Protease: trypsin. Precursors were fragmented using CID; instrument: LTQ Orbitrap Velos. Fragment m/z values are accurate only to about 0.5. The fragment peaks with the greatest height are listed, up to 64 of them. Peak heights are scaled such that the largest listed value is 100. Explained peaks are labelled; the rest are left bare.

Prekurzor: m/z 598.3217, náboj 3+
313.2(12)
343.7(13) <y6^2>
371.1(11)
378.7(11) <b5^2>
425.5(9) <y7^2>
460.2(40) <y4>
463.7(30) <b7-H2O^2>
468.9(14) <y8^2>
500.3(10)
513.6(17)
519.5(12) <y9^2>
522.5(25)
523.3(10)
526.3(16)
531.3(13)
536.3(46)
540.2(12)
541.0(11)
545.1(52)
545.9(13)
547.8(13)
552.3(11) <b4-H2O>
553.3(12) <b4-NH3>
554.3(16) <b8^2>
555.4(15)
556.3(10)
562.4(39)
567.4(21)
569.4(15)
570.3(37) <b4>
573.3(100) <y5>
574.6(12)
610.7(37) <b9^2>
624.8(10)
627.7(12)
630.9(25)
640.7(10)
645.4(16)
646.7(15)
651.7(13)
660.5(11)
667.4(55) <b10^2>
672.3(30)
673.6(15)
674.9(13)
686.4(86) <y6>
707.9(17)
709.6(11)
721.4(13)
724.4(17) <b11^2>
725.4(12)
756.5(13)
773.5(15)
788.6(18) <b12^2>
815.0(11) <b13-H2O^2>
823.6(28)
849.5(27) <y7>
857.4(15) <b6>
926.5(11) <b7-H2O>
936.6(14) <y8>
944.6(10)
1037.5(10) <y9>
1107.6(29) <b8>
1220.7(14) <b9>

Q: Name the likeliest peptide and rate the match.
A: RNWIWTSYIINQAK
Probability: 0.99